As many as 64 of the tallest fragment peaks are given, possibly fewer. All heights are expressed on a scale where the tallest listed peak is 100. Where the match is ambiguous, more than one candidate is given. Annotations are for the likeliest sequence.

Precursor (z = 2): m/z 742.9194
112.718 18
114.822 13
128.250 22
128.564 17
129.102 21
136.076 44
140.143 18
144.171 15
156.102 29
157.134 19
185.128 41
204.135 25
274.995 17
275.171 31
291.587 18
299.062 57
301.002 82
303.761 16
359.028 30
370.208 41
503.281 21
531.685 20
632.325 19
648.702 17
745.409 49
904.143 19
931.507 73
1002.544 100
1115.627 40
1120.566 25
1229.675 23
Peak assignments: 204.135 -> y2 +GK | 275.171 -> y3 +A | 503.281 -> y5 +EV | 632.325 -> y6 +E | 745.409 -> y7 +L | 931.507 -> y8 +K(+58.01) | 1002.544 -> y9 +A | 1115.627 -> y10 +L | 1229.675 -> y11 +N | 185.128 -> b2 +LA | 370.208 -> b4 +AN | 129.102 -> y1-H2O | 157.134 -> a2
Rank 1: LAANLAK(+58.01)LEEVAGK
ID confidence: 75%
Neutral mass: 1483.824 Da

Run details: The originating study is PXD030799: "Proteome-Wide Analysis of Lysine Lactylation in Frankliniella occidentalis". The sample was obtained from Frankliniella sp. BIOUG14947-G11. Experimental condition: material: whole insect; extract: anti-lactyllysine immunoaffinity enrichment. The protease used was trypsin. Fragmentation: HCD; instrument: Q Exactive HF.